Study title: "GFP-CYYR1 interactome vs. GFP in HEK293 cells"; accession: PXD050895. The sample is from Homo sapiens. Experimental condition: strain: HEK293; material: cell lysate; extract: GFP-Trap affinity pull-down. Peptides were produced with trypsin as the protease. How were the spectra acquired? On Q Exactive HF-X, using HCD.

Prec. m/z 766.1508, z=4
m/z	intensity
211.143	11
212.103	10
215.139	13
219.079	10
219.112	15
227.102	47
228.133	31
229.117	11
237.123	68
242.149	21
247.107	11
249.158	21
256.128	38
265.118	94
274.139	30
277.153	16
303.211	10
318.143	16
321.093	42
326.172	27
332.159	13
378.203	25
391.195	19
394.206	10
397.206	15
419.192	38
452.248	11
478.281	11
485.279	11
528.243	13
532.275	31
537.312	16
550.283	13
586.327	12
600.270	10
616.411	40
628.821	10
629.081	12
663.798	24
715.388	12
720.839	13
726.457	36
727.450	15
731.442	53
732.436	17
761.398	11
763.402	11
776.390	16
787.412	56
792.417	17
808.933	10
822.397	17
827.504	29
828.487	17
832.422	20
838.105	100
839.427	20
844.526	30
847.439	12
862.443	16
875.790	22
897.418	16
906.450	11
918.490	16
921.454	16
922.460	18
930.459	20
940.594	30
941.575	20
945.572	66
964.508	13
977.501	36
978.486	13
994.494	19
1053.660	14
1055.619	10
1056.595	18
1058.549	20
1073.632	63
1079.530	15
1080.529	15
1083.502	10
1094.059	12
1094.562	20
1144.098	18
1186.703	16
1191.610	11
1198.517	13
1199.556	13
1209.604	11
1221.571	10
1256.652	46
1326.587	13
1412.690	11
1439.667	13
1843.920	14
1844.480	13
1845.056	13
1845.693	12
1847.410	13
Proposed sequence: TATYLPEVAKEQDWDQIQTIDSLLRK
Chance of being right: 0.99
Competing matches: none
Mods: none
Formula: C136H217N35O45
Calculated monoisotopic mass: 3060.5768 Da
Precursor mass error: -0.9 ppm
Explained intensity: 38%
Bonds covered: 14 of 25
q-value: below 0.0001
Precursor neutral mass: 3060.574 Da
Fragment matches:
b3-H2O 256.128
b3 274.139
y2 303.211
internal PEV 326.172
internal TYL 378.203
internal PEVA 397.206
b4-H2O 419.192
b5-H2O 532.275
y9(2+) 537.312
b5 550.283
y5 616.411
y6 731.442
b7 776.390
y7-NH3 827.504
y21(3+) 838.105
y7 844.526
y22(3+) 875.790
y8 945.572
y16(2+) 994.494
y9-H2O 1055.619
y9-NH3 1056.595
y17(2+) 1058.549
y9 1073.632
y18(2+) 1094.059
y18(2+) isotope 1094.562
y10 1186.703
y21(2+) 1256.652